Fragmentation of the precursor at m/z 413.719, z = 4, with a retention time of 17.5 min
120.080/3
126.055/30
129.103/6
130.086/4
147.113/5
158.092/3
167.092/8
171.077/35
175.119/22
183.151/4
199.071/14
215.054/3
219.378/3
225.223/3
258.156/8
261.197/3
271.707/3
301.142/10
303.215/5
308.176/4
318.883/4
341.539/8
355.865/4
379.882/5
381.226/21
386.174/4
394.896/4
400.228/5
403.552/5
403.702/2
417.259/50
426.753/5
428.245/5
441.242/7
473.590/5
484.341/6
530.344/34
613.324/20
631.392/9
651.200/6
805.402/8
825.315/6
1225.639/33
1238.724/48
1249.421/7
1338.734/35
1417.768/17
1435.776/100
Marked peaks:
- 175.119: y1 +R
- 303.215: y2 +K
- 417.259: y3 +N
- 530.344: y4 +I
- 631.392: y5 +T
- 1225.639: y10
- 613.324: y10^2
- 1338.734: y11 +L
- 1435.776: y12 +P
- 158.092: y1-NH3
- 400.228: y3-NH3
- 428.245: y7-H2O^2
- 1417.768: y12-H2O
- 199.071: b2-H2O
ID: ESPLH(cam)GTQNTINKR
Conf.: likely, 70%

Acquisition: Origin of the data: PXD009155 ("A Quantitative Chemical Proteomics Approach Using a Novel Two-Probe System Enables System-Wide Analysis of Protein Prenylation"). The study covers Homo sapiens and Mus musculus. Proteins were cut into peptides with trypsin. The instrument in this experiment was Q Exactive.